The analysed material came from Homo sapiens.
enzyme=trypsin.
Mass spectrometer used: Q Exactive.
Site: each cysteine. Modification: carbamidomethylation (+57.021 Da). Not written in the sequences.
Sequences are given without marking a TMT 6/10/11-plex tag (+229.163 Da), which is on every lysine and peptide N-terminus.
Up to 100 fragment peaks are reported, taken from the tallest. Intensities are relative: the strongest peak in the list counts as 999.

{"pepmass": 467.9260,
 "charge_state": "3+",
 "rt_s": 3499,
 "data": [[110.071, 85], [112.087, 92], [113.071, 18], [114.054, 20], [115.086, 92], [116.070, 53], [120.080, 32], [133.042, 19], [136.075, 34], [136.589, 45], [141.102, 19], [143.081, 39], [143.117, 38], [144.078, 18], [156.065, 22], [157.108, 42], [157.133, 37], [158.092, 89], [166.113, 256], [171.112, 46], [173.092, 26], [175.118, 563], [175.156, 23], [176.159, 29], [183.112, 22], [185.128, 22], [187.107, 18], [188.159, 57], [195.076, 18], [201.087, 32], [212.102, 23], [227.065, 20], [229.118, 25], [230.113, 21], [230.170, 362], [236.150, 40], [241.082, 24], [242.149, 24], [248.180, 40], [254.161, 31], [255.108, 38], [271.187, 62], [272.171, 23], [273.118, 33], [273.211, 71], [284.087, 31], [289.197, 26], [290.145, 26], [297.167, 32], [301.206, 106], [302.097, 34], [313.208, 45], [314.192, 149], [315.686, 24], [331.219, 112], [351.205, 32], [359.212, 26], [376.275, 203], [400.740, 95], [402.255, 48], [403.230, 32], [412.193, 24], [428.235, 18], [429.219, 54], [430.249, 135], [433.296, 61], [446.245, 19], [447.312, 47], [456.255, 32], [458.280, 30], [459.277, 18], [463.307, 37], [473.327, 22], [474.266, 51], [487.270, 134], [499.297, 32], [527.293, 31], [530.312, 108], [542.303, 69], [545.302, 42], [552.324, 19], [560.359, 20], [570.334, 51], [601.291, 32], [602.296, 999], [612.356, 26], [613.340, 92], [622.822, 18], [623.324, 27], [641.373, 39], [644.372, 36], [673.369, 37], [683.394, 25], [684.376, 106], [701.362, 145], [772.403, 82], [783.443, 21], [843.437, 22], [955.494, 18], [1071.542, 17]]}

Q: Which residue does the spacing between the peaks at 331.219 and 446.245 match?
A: The peaks are 115.026 apart, matching asparagine (N) with deamidation with residue mass 115.027.

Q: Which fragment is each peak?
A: 602.296: b4; 175.118: y1; 230.170: cleaved tag; 166.113: y2 2+; 314.192: y2-NH3; 701.362: b5; 430.249: b2; 487.270: b3; 331.219: y2; 301.206: b1; 684.376: y6-NH3; 400.740: y7 2+; 112.087: imm R-NH3; 613.340: y5-NH3; 115.086: internal AA-CO; 158.092: y1-NH3; 772.403: b6; 273.211: a1; 542.303: y4-NH3; 429.219: y3-NH3; 402.255: a2; 171.112: internal VA; 313.208: y2-H2O; 157.108: y1-H2O; 143.081: internal AA; 143.117: internal VA-CO; 673.369: a5; 157.133: internal AL-CO; 302.097: internal EGD; 456.255: internal ALN(+0.98)R; 351.205: y6 2+; 284.087: internal EGD-H2O; 229.118: internal LN(+0.98); 242.149: internal VAA; 315.686: y5 2+; 185.128: internal AL; 843.437: b7; 783.443: y7-NH3; 446.245: y3; 955.494: y9-NH3; 428.235: y3-H2O; 459.277: a3; 1071.542: b9

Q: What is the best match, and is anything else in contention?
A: AEGDVAALN(+0.98)RR, 99%

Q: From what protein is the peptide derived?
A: Tropomyosin alpha-4 chain (TPM4, P67936), residues 45 to 55.

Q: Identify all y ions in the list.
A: y1, y2, y3, y5, y6 and y7.

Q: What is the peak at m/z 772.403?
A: m/z: 772.403 | Ion: b6 | Description: the first 6 residues (AEGDVA), charge 1+